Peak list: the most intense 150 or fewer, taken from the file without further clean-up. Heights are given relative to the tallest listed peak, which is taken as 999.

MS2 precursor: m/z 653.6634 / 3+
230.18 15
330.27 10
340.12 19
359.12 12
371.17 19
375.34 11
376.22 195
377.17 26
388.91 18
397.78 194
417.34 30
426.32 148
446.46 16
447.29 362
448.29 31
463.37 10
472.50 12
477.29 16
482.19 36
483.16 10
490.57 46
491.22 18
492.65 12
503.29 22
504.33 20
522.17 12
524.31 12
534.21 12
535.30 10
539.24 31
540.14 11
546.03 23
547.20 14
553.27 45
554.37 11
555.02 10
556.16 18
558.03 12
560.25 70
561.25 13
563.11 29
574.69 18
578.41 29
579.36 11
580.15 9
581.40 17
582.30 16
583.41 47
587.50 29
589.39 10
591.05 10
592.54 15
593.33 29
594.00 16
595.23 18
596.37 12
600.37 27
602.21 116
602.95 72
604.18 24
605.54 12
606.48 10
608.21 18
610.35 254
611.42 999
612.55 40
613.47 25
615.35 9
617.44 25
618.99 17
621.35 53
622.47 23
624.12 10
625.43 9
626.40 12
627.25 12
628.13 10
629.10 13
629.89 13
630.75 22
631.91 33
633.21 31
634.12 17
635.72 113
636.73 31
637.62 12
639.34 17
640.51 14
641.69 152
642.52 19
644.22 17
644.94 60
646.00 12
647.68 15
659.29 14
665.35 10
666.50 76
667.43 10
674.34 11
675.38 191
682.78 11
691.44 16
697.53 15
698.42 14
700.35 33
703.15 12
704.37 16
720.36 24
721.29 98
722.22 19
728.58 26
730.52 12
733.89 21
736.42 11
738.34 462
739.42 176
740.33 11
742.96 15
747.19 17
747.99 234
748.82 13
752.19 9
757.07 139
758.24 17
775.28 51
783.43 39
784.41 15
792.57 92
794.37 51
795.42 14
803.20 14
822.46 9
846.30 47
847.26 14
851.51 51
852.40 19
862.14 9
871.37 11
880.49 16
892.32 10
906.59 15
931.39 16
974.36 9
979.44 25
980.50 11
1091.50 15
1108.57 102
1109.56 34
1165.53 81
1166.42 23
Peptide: AQGPQQQPGSEGPSYAK[+229.1629] [confident, 99%]
Modified residues: a TMT 6/10/11-plex tag on K17 | Formula: C81[13C]4H132N23[15N]O29 | Calculated mass: 1957.9697 Da | Precursor error: -0.7 ppm | Explained intensity: 58% | From protein: Mitochondrial import inner membrane translocase subunit TIM50 (TIMM50, Q3ZCQ8) | Precursor neutral mass: 1957.968 Da
Explained peaks: 376.22 -> y1, 447.29 -> y2, 610.35 -> y3, 397.78 -> y5²⁺, 851.51 -> y6, 426.32 -> y6²⁺, 611.42 -> y10²⁺, 482.19 -> b5, 738.34 -> b7, 979.44 -> b10, 1108.57 -> b11, 1165.53 -> b12, 583.41 -> b12²⁺, 631.91 -> b13²⁺, 757.07 -> b15²⁺, 792.57 -> b16²⁺, 720.36 -> b7-H2O, 721.29 -> b7-NH3, 747.99 -> b15-H2O²⁺, 675.38 -> y11²⁺ or b14²⁺, 377.17 -> y1 iso1, 448.29 -> y2 iso1, 483.16 -> b5 iso1, 722.22 -> b7-NH3 iso1, 852.40 -> y6 iso1, 1109.56 -> b11 iso1, 1166.42 -> b12 iso1

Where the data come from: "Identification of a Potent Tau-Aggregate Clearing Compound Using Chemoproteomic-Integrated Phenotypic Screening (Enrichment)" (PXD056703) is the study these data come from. Taxonomy: Homo sapiens. The sample: strain: SH-SY5Y; material: cell lysate; extract: streptavidin enrichment of probe-labelled proteins. Protease for the digest: trypsin. The mass spectrometer used was Orbitrap Fusion Lumos, with CID as the fragmentation method. The fragment scans are low resolution (about ±0.5 m/z).